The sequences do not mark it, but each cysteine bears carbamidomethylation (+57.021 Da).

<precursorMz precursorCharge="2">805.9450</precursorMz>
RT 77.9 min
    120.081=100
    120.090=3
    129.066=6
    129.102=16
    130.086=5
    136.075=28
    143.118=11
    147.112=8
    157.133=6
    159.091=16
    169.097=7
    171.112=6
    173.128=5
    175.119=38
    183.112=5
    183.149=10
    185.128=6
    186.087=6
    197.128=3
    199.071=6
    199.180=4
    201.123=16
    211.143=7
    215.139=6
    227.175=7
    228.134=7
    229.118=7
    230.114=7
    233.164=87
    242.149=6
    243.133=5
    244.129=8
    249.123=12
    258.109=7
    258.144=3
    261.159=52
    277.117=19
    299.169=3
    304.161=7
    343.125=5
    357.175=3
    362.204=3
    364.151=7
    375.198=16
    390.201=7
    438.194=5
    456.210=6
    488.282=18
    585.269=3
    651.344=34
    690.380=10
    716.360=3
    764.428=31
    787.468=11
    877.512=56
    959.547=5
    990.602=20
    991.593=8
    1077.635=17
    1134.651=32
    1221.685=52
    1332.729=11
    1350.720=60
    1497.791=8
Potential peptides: {"IFESGSILLYLAER": "99%"}
PTMs: none | Mass error: +2.4 ppm | Matched intensity: 77% | Backbone bonds with an ion: 13 of 13 | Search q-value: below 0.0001 | Order not fixed by the main ion series: none
Fragment annotation:
175.119: y1
304.161: y2
375.198: y3
488.282: y4
651.344: y5
764.428: y6
877.512: y7
990.602: y8
1077.635: y9
1134.651: y10
1221.685: y11
1350.720: y12
1497.791: y13
261.159: b2
390.201: b3
716.360: b7-H2O
233.164: a2
362.204: a3
157.133: internal-LA-CO
173.128: internal-SI-CO
183.112: internal-SI-H2O
185.128: internal-LA
199.180: internal-IL-CO
201.123: internal-SI
227.175: internal-IL
249.123: internal-FE-CO
258.144: internal-GSI
277.117: internal-FE
364.151: internal-FES
120.081: imm. F
136.075: imm. Y

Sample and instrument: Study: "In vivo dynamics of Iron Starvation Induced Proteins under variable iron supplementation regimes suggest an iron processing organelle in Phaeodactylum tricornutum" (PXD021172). Biological source: Phaeodactylum tricornutum. The sample: material: cells. The digesting enzyme was trypsin. What were the spectra measured on? Q Exactive Plus.